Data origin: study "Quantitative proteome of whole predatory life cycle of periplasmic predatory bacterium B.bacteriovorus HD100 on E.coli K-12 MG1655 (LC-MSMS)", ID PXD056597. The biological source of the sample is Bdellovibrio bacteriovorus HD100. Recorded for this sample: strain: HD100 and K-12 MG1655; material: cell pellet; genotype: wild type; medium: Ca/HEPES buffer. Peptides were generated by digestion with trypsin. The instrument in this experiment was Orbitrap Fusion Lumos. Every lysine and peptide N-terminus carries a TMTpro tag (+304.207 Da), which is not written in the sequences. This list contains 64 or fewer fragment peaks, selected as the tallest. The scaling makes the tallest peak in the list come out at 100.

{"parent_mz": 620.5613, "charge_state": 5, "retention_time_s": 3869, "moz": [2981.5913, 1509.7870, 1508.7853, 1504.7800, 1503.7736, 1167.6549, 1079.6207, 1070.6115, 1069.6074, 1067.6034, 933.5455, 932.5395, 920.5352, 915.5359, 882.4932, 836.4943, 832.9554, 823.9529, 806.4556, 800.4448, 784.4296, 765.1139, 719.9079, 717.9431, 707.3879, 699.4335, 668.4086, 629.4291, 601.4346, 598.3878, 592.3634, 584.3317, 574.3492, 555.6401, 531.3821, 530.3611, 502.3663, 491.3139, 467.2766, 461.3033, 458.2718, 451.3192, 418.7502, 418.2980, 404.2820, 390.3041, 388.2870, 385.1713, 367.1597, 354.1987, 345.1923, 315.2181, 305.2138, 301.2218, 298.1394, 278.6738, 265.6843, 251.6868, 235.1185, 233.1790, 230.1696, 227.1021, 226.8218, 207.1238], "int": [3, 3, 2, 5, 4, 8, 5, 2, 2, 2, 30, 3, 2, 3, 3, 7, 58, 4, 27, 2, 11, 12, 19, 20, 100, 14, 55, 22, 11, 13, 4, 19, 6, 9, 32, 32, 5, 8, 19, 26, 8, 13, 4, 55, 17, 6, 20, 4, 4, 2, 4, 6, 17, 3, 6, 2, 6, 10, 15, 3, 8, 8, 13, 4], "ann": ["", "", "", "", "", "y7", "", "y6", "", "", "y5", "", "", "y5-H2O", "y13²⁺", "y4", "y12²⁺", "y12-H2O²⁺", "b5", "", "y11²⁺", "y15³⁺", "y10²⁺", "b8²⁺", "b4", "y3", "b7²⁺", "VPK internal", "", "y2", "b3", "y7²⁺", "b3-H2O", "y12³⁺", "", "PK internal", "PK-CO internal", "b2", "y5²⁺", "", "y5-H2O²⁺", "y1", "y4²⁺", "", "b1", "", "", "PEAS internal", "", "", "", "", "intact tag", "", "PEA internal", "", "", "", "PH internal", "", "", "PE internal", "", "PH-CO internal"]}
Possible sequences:
#1 VSTDVPKVPEASLPHPHTFK [confident, 99%]
Modified residues: only the fixed ones
Elemental formula: C124[13C]21H231N29[15N]6O38
Mass error: -1.4 ppm
Backbone bonds with an ion: 16 of 19
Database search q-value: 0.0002
Protein match: Type 2 DNA topoisomerase 6 subunit B (top6B, Q6MJB6)
Taxon: Bdellovibrio bacteriovorus
Observed mass: 3097.770 Da
Order not fixed by the main ion series: P6-K7, A11-L13